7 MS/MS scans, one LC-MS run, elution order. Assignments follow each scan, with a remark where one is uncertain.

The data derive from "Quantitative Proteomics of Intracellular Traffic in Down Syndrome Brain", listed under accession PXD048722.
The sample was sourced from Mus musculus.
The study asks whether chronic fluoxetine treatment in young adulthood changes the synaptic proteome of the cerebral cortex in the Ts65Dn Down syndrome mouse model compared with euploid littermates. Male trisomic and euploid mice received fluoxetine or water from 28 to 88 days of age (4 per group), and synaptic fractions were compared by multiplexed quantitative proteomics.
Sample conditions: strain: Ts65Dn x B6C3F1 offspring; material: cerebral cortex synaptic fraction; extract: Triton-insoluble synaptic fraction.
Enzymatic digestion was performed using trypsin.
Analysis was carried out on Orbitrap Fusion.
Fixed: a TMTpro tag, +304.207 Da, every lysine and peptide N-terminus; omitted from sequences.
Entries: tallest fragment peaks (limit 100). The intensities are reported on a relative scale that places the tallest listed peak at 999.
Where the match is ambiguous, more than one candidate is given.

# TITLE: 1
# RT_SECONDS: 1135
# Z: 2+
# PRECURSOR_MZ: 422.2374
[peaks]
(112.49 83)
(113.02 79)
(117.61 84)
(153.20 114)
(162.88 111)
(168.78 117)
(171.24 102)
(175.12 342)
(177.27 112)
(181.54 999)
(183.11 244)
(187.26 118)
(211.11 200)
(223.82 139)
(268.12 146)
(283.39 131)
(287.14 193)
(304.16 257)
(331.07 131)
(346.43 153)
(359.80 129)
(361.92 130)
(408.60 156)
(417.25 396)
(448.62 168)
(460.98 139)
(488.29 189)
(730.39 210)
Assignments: -
Sequence: unknown

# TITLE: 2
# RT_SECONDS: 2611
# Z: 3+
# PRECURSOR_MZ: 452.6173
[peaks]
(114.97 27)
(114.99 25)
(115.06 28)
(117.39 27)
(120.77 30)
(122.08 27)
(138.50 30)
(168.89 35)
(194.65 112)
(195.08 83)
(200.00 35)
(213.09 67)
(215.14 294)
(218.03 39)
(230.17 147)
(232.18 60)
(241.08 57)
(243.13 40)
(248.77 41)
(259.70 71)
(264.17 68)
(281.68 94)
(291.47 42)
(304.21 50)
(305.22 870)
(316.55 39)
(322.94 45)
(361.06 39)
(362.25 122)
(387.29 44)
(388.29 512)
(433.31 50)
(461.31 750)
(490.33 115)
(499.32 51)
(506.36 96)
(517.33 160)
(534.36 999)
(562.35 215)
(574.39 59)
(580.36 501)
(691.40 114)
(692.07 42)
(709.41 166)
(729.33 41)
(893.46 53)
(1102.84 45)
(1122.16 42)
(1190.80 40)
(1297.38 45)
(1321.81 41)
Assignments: -
Sequence: none found

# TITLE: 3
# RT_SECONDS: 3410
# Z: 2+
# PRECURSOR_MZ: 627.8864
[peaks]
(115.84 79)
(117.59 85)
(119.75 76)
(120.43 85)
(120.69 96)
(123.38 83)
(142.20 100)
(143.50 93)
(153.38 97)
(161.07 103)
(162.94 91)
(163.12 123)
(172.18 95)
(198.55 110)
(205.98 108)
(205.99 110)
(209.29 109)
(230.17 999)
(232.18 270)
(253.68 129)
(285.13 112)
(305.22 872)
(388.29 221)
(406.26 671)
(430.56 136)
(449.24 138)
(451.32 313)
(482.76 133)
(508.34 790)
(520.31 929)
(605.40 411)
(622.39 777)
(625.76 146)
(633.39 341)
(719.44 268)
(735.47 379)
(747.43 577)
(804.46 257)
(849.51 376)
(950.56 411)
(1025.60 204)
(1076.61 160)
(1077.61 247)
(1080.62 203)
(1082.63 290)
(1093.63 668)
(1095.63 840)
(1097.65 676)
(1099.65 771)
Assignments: -
Sequence: no confident match

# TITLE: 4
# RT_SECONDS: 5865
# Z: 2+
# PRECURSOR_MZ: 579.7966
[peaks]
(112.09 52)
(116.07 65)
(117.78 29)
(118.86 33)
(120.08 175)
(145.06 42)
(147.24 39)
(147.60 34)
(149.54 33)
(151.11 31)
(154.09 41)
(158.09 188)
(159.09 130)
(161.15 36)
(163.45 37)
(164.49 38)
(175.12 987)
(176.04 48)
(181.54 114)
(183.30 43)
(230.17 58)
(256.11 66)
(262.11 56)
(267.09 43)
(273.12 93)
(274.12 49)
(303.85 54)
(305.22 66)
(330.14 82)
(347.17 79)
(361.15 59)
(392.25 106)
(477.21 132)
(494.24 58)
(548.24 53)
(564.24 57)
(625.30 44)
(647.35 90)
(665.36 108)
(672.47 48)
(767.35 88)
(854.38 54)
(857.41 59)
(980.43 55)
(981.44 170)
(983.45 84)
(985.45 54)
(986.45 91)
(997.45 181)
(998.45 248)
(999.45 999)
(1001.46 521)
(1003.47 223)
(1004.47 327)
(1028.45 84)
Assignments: 175.12 [y1 +R] | 347.17 [y3 +GD] | 494.24 [y4 +F] | 767.35 [y6 +WS] | 392.25 [b1 +S] | 665.36 [b3 +WS] | 158.09 [y1-17] | 273.12 [y2-17] | 330.14 [y3-17] | 477.21 [y4-17] | 564.24 [y5-17] | 647.35 [b3-18] | 112.09 [Imm-R-17] | 120.08 [Imm-F] | 159.09 [Imm-W] | 305.22 [cleaved tag]
Sequence: SWSFGDR (very low, 30%)

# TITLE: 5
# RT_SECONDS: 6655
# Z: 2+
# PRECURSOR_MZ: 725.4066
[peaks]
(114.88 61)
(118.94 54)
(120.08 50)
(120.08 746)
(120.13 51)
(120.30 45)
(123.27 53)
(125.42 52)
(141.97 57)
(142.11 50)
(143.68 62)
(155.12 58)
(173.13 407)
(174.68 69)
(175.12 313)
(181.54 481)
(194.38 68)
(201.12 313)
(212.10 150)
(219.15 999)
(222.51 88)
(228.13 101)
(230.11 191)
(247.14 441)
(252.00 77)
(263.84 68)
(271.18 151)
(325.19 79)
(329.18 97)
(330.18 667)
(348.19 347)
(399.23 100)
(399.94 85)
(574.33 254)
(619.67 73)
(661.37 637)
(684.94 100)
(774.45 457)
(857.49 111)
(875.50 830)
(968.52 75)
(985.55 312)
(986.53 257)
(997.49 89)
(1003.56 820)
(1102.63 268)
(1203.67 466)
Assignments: -
Sequence: unassigned

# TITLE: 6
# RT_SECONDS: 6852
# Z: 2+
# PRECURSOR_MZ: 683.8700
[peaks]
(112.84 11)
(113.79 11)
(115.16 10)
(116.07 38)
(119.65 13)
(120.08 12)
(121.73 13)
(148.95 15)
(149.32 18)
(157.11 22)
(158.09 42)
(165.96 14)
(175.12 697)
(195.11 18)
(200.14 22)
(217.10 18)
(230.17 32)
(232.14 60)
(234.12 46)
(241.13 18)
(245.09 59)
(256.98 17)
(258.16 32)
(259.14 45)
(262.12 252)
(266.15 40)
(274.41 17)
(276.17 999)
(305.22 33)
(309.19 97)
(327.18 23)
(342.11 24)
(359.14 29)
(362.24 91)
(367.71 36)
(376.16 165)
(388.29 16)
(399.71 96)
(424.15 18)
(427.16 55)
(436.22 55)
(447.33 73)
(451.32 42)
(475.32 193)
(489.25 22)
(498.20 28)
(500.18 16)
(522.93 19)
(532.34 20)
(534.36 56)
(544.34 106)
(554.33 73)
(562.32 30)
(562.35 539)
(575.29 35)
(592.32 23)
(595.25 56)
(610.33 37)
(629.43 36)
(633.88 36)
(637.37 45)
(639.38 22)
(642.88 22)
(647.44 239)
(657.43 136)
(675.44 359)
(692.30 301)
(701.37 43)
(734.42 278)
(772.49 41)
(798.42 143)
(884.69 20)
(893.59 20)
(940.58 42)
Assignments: -
Sequence: unidentified

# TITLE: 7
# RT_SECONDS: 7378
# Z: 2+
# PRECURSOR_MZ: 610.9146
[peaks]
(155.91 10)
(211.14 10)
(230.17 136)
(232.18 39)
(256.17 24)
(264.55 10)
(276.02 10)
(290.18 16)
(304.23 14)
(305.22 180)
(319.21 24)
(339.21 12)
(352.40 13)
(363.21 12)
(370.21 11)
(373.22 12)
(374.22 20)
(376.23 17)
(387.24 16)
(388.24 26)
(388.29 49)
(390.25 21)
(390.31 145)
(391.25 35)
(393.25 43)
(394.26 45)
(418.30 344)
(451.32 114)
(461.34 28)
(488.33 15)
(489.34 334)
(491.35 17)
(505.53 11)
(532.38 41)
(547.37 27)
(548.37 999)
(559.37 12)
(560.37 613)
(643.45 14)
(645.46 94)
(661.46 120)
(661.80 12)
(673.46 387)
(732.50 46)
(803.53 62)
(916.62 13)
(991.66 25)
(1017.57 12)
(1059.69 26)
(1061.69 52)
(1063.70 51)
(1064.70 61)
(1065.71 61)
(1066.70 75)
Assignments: -
Sequence: no reliable match